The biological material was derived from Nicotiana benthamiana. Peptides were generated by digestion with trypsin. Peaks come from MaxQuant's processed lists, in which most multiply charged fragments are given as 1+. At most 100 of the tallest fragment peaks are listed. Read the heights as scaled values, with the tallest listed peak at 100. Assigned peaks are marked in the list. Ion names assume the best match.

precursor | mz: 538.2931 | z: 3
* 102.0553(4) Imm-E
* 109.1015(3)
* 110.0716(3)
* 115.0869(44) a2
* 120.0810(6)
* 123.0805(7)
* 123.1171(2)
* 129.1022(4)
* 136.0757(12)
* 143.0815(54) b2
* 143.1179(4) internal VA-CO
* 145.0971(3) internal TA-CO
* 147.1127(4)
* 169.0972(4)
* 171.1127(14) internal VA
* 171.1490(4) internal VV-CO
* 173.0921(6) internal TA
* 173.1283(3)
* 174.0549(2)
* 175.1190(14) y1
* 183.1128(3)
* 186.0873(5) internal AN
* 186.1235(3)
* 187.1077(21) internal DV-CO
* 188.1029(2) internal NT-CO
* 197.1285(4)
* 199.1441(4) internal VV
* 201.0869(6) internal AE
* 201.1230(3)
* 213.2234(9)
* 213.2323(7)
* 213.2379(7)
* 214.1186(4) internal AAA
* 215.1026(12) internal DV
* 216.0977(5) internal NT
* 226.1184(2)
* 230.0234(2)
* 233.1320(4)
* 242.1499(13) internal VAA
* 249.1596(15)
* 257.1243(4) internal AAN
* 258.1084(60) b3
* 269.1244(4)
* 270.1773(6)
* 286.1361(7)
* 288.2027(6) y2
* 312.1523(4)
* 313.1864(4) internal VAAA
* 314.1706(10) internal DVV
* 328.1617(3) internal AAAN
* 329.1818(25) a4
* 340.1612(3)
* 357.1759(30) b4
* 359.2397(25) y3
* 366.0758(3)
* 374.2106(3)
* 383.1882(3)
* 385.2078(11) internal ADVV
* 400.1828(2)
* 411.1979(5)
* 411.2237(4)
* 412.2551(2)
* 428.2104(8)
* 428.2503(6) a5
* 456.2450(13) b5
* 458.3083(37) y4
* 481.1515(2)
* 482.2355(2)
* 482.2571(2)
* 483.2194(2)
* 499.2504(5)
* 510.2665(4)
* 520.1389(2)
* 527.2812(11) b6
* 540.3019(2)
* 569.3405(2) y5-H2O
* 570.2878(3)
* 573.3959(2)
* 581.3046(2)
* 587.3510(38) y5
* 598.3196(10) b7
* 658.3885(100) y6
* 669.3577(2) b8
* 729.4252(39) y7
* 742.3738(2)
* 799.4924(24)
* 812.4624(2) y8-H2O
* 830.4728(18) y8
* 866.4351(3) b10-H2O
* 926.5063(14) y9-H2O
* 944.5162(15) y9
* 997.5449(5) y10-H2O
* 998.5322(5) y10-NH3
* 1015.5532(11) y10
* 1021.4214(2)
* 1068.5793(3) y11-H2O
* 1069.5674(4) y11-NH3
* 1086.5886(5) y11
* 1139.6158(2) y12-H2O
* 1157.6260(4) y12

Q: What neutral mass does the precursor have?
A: Mass (neutral) 1611.857 Da, computed as (m/z − 1.00728) × 3.

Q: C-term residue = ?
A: Arginine [R].

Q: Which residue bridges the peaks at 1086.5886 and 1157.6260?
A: Subtraction gives 71.0374, which matches the residue mass of alanine (A) (71.0371).

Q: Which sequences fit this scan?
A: AADVVAAANTAAEVALR
Match probability: 99%
Other candidates: none